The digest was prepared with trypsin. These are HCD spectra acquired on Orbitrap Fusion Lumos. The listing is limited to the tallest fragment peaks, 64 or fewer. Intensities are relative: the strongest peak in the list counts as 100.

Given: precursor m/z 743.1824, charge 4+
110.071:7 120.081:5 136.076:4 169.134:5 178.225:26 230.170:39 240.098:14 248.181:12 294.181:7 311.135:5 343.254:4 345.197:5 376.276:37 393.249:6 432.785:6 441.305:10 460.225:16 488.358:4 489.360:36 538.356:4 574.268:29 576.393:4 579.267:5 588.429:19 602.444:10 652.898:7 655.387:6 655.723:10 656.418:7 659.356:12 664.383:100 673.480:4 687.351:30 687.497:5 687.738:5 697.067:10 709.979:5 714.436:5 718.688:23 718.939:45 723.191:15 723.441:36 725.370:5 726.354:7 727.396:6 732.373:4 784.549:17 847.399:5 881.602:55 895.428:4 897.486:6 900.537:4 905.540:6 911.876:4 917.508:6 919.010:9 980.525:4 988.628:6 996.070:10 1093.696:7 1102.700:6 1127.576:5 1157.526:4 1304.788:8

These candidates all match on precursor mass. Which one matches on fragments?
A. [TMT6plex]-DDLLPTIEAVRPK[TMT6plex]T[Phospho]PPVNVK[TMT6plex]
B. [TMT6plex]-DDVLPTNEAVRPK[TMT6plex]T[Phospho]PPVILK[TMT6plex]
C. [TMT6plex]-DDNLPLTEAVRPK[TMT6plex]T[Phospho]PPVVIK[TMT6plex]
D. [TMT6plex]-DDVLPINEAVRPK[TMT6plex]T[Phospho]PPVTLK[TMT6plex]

[TMT6plex]-DDNLPLTEAVRPK[TMT6plex]T[Phospho]PPVVIK[TMT6plex], labeled C.

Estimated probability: 0.99
Interpreted peaks: 376.276 y1 | 489.360 y2 | 588.429 y3 | 687.497 y4 | 784.549 y5 | 881.602 y6 | 441.305 y6^2+ | 345.197 b1 | 460.225 b2 | 574.268 b3 | 687.351 b4 | 897.486 b6 | 1127.576 b8 | 727.396 b11^2+ | 709.979 y9-H3PO4^2+ | 980.525 b7-H2O | 996.070 b14-H3PO4^2+ | 659.356 a4 | 718.688 precursor-H3PO4^4+ | 294.181 int PPV | 393.249 int PPVV | 230.170 tag ion | 718.939 precursor-H3PO4^4+ M+1